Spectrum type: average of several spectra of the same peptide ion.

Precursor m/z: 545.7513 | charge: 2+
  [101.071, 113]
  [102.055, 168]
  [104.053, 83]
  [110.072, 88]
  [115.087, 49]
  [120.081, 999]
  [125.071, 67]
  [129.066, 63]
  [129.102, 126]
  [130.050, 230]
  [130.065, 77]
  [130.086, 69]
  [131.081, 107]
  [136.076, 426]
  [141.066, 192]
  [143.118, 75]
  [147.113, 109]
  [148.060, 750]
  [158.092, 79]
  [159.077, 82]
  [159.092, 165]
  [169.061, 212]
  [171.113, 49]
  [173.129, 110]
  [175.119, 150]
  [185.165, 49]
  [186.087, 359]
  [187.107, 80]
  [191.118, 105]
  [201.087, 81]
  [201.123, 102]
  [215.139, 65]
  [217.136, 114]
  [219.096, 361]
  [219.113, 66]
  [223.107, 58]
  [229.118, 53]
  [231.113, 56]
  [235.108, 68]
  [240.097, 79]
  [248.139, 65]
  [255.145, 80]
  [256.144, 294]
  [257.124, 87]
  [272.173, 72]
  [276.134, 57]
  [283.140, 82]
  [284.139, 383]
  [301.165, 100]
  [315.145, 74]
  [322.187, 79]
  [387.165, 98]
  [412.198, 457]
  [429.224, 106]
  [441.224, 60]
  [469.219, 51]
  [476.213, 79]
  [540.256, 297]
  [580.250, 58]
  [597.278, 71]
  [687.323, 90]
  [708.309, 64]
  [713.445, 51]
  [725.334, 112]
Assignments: 148.06 y1 +E, 219.10 y2 +A, 186.09 b2 +AN, 283.14 b3 +P, 469.22 b4 +W, 597.28 b5 +Q, 725.33 b6 +Q, 130.05 y1-H2O, 201.09 y2-H2O, 476.21 y4-H2O, 169.06 b2-NH3, 580.25 b5-NH3, 708.31 b6-NH3, 158.09 a2, 255.15 a3, 441.22 a4, 191.12 internal FA-CO, 219.11 internal FA, 248.14 internal QF-CO, 256.14 internal PW-CO, 257.12 internal QQ, 276.13 internal QF, 284.14 internal PW, 315.15 internal WQ, 412.20 internal PWQ, 540.26 internal PWQQ, 687.32 internal PWQQF, 101.07 imm. Q, 102.06 imm. E, 120.08 imm. F, 159.09 imm. W
Sequence: ANPWQQFAE, 99%
Formula: C50H67N13O15 | Monoisotopic mass: 1089.4880 Da | Explained intensity: 66% | Protein: Small ribosomal subunit protein bS1 (rpsA, P0AG67) | Residues the ladder does not order: A1-N2

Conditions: Sample organism: Escherichia coli. Fragmentation was done with HCD.